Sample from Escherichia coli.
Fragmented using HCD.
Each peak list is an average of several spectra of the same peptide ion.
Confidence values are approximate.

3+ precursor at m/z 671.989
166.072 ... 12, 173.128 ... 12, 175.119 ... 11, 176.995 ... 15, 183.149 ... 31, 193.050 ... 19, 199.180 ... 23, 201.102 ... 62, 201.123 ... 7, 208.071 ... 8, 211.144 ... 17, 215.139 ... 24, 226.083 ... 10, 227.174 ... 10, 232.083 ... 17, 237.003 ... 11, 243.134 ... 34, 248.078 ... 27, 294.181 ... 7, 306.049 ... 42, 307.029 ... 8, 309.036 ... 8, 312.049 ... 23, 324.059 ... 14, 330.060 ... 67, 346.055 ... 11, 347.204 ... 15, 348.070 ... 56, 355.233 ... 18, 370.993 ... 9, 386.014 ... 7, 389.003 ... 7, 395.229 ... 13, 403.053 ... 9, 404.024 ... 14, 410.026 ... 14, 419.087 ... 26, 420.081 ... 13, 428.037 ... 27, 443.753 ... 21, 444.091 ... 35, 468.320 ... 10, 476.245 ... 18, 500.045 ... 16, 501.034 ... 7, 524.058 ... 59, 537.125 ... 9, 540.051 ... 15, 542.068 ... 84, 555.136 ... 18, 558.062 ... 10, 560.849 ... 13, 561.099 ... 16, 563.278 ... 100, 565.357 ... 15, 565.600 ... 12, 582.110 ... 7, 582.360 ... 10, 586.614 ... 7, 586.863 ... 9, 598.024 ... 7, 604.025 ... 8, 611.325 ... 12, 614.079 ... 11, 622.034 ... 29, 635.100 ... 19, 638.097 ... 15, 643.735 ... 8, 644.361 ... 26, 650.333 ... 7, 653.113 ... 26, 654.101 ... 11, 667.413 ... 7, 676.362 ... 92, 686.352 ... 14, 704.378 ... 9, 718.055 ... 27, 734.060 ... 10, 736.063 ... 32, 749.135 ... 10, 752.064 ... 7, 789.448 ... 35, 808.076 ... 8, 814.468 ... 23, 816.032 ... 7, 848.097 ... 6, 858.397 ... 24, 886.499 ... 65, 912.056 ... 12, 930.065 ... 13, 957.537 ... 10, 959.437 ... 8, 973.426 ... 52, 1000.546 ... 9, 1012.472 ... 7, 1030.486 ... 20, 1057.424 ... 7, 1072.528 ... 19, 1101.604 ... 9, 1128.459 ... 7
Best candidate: LEFTGQS[+79.9663]VDAPLLSETAR
Reliability: moderate, 70%
Could also be: LEFT[+79.9663]GQSVDAPLLSETAR (very low, 30%)
Too few site-determining ions to place the modification firmly.
Taxon: Escherichia coli
Peak identities for the first candidate: y1+ (175.119); a2+ (215.139); b2+ (243.134); y3+ (347.204); y7++ (395.229); y8++ (443.753); y4+ (476.245); y5+ (563.278); y6+ (676.362); y7+ (789.448); y8+ (886.499); y9+ (957.537); b10-H3PO4+ (1030.486); b9+ (1057.424); b10+ (1128.459)